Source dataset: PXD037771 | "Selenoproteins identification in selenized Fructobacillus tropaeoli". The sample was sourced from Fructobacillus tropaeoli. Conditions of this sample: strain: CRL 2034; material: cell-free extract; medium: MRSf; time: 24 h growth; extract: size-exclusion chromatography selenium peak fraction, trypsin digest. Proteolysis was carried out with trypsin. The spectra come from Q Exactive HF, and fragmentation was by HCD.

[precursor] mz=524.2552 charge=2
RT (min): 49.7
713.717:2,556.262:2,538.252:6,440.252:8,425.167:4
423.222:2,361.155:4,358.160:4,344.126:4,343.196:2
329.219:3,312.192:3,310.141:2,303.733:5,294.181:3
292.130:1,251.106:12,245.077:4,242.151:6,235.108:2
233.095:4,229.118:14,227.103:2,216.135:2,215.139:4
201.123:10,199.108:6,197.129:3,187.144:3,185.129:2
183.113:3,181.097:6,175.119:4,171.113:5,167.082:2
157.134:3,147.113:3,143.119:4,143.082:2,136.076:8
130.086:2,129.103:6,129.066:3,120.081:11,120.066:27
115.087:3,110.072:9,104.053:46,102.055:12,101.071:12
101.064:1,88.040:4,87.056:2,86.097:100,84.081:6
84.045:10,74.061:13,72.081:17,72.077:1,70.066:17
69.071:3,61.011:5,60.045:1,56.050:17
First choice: IDEPTLQMT (98%)
PTMs: none
Precursor error: +0.4 ppm
Matched intensity: 71%
Bond coverage: 5 of 8
Organism: Fructobacillus tropaeoli
Stretches of unproven order: I1-D2, P4-T5, L6-Q7
Peak labels:
- 86.097: immonium L/I
- 104.053: immonium M
- 120.066: y1
- 70.066: immonium P
- 229.118: b2
- 74.061: immonium T
- 101.071: immonium Q
- 251.106: y2
- 102.055: y1-H2O
- 84.045: immonium E-H2O
- 201.123: a2
- 440.252: PTLQ internal
- 181.097: PT-H2O internal
- 199.108: PT internal
- 242.151: LQ internal
- 538.252: b5-H2O
- 171.113: PT-CO internal
- 361.155: y3-H2O
- 358.160: b3
- 233.095: y2-H2O
- 245.077: DE internal
- 88.040: immonium D
- 215.139: TL internal
- 312.192: PTL internal
- 187.144: TL-CO internal
- 294.181: PTL-H2O internal
- 197.129: TL-H2O internal
- 556.262: b5
- 343.196: TLQ internal
- 227.103: EP internal